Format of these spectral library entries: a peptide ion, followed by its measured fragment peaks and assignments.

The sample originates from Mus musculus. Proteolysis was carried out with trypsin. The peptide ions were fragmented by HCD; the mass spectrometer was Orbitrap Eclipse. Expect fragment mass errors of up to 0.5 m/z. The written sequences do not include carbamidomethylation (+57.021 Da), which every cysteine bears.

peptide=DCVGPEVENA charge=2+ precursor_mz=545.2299
m/z: 746.53, RelativeIntensity: 100
m/z: 675.47, RelativeIntensity: 81
m/z: 845.47, RelativeIntensity: 76
m/z: 217.16, RelativeIntensity: 62
m/z: 284.18, RelativeIntensity: 61
m/z: 245.16, RelativeIntensity: 53
m/z: 414.16, RelativeIntensity: 48, annotation: b4-18
m/z: 276.05, RelativeIntensity: 47, annotation: b2
m/z: 658.25, RelativeIntensity: 47, annotation: y6
m/z: 757.24, RelativeIntensity: 44, annotation: b7
m/z: 893.53, RelativeIntensity: 43
m/z: 432.17, RelativeIntensity: 41, annotation: y4 or b4
m/z: 204.12, RelativeIntensity: 41, annotation: y2
m/z: 187.10, RelativeIntensity: 40
m/z: 411.38, RelativeIntensity: 38
m/z: 496.23, RelativeIntensity: 36
m/z: 536.36, RelativeIntensity: 36, annotation: p-18^2+
m/z: 246.16, RelativeIntensity: 35
m/z: 415.11, RelativeIntensity: 33
m/z: 315.17, RelativeIntensity: 32
m/z: 488.05, RelativeIntensity: 32
m/z: 197.31, RelativeIntensity: 30
m/z: 201.20, RelativeIntensity: 29
m/z: 398.13, RelativeIntensity: 28
m/z: 227.11, RelativeIntensity: 28
m/z: 298.17, RelativeIntensity: 27
m/z: 344.22, RelativeIntensity: 27
m/z: 498.17, RelativeIntensity: 26
m/z: 517.10, RelativeIntensity: 25
m/z: 512.32, RelativeIntensity: 25
m/z: 226.16, RelativeIntensity: 25
m/z: 383.33, RelativeIntensity: 24
m/z: 527.28, RelativeIntensity: 24
m/z: 260.21, RelativeIntensity: 22
m/z: 780.30, RelativeIntensity: 22
m/z: 252.09, RelativeIntensity: 22
m/z: 460.23, RelativeIntensity: 21
m/z: 646.45, RelativeIntensity: 21
m/z: 992.47, RelativeIntensity: 20
m/z: 375.07, RelativeIntensity: 20, annotation: b3
m/z: 611.31, RelativeIntensity: 20
m/z: 482.14, RelativeIntensity: 19
m/z: 702.52, RelativeIntensity: 19
m/z: 199.12, RelativeIntensity: 19
m/z: 720.59, RelativeIntensity: 19
m/z: 886.40, RelativeIntensity: 19, annotation: b8
m/z: 244.06, RelativeIntensity: 18
m/z: 300.22, RelativeIntensity: 18
m/z: 892.35, RelativeIntensity: 18
m/z: 889.33, RelativeIntensity: 18
m/z: 658.97, RelativeIntensity: 18
m/z: 333.09, RelativeIntensity: 17, annotation: y3
m/z: 439.91, RelativeIntensity: 17
m/z: 759.38, RelativeIntensity: 17
m/z: 185.15, RelativeIntensity: 17
m/z: 186.11, RelativeIntensity: 17
m/z: 455.29, RelativeIntensity: 17
m/z: 732.32, RelativeIntensity: 17
m/z: 228.13, RelativeIntensity: 17
m/z: 229.10, RelativeIntensity: 16
m/z: 618.33, RelativeIntensity: 16
m/z: 739.28, RelativeIntensity: 16, annotation: b7-18
m/z: 338.18, RelativeIntensity: 16
m/z: 416.11, RelativeIntensity: 16
Chance of being right: 0.99

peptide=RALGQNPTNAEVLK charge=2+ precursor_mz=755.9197
m/z: 512.31, RelativeIntensity: 100, annotation: b10^2+
m/z: 260.08, RelativeIntensity: 86, annotation: y2
m/z: 640.37, RelativeIntensity: 67, annotation: b6
m/z: 747.30, RelativeIntensity: 67, annotation: p-18^2+
m/z: 576.69, RelativeIntensity: 60, annotation: b11^2+ or y11-18^2+
m/z: 734.42, RelativeIntensity: 50
m/z: 751.66, RelativeIntensity: 38
m/z: 359.17, RelativeIntensity: 36, annotation: y3
m/z: 1023.56, RelativeIntensity: 36, annotation: b10
m/z: 746.70, RelativeIntensity: 35
m/z: 626.34, RelativeIntensity: 29
m/z: 526.42, RelativeIntensity: 24, annotation: b5
m/z: 952.55, RelativeIntensity: 24, annotation: b9
m/z: 503.80, RelativeIntensity: 20
m/z: 731.69, RelativeIntensity: 19
m/z: 838.34, RelativeIntensity: 19, annotation: b8
m/z: 635.86, RelativeIntensity: 19
m/z: 568.18, RelativeIntensity: 18
m/z: 503.28, RelativeIntensity: 18
m/z: 665.23, RelativeIntensity: 17
m/z: 935.98, RelativeIntensity: 17
m/z: 717.85, RelativeIntensity: 16
m/z: 941.35, RelativeIntensity: 15
m/z: 706.78, RelativeIntensity: 14
m/z: 871.46, RelativeIntensity: 14, annotation: y8
m/z: 559.39, RelativeIntensity: 14, annotation: y5
m/z: 612.44, RelativeIntensity: 14, annotation: a6
m/z: 561.03, RelativeIntensity: 13
m/z: 410.72, RelativeIntensity: 13
m/z: 673.21, RelativeIntensity: 13, annotation: y6
m/z: 953.54, RelativeIntensity: 13, annotation: b9 M+1
m/z: 668.34, RelativeIntensity: 13
m/z: 369.34, RelativeIntensity: 13
m/z: 690.84, RelativeIntensity: 12
m/z: 488.34, RelativeIntensity: 12, annotation: y4
m/z: 467.46, RelativeIntensity: 12
m/z: 633.21, RelativeIntensity: 11
m/z: 687.46, RelativeIntensity: 11
m/z: 315.28, RelativeIntensity: 11
m/z: 554.60, RelativeIntensity: 11
m/z: 706.07, RelativeIntensity: 11
m/z: 577.54, RelativeIntensity: 10
m/z: 478.23, RelativeIntensity: 10
m/z: 995.38, RelativeIntensity: 9
m/z: 749.48, RelativeIntensity: 9
m/z: 870.90, RelativeIntensity: 9
m/z: 977.77, RelativeIntensity: 9
m/z: 244.17, RelativeIntensity: 9
m/z: 402.06, RelativeIntensity: 9
m/z: 229.09, RelativeIntensity: 9
m/z: 562.47, RelativeIntensity: 8
m/z: 823.45, RelativeIntensity: 8
m/z: 476.98, RelativeIntensity: 8
m/z: 596.20, RelativeIntensity: 8
m/z: 673.91, RelativeIntensity: 8
m/z: 744.76, RelativeIntensity: 8
m/z: 630.19, RelativeIntensity: 8
m/z: 978.40, RelativeIntensity: 8
m/z: 743.73, RelativeIntensity: 8
m/z: 750.32, RelativeIntensity: 8
m/z: 639.47, RelativeIntensity: 8
m/z: 675.46, RelativeIntensity: 8
m/z: 488.98, RelativeIntensity: 8
m/z: 920.65, RelativeIntensity: 7
Chance of being right: 0.99